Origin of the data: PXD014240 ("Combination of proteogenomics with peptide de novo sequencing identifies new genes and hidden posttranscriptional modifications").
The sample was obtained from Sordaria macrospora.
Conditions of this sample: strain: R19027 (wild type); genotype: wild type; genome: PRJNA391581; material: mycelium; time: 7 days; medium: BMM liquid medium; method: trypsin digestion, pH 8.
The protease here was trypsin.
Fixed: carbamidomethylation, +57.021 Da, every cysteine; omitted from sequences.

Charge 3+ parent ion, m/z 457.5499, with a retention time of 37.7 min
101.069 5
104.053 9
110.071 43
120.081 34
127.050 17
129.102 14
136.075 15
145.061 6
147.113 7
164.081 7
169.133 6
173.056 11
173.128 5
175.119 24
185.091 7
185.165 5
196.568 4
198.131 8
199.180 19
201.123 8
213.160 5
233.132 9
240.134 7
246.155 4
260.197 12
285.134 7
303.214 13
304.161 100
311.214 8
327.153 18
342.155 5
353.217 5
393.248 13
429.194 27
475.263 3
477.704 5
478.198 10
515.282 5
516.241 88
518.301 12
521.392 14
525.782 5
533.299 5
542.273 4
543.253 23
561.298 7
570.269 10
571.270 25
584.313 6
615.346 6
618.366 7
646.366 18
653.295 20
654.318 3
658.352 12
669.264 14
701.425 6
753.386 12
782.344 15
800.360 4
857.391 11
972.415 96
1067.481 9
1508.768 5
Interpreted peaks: 175.12: y1 +R | 304.16: y2 +E | 516.24: y4 +PD | 653.30: y5 +H | 327.15: y5 2+ | 800.36: y6 +F | 857.39: y7 +G | 429.19: y7 2+ | 972.42: y8 +N(deam) | 543.25: y9 2+ +L | 173.06: b2 +GD | 571.27: b6 | 1067.48: b10 | 477.70: y8-H2O 2+ | 478.20: y8-NH3 2+ | 145.06: a2 | 285.13: internal FH | 342.16: internal GFH | 110.07: Imm-H | 120.08: Imm-F
Ranking:
#1 GDILN(deam)GFHPDER, near certain, 99%
Modified residues: deamidation on N5; Elemental formula: C59H87N17O21; Precursor mass error: +1.2 ppm; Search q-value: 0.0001; Source protein: Phospho-2-dehydro-3-deoxyheptonate aldolase (SMACR_04834, A0A8S8ZV66); Stretches of unproven order: G1-D2, P9-D10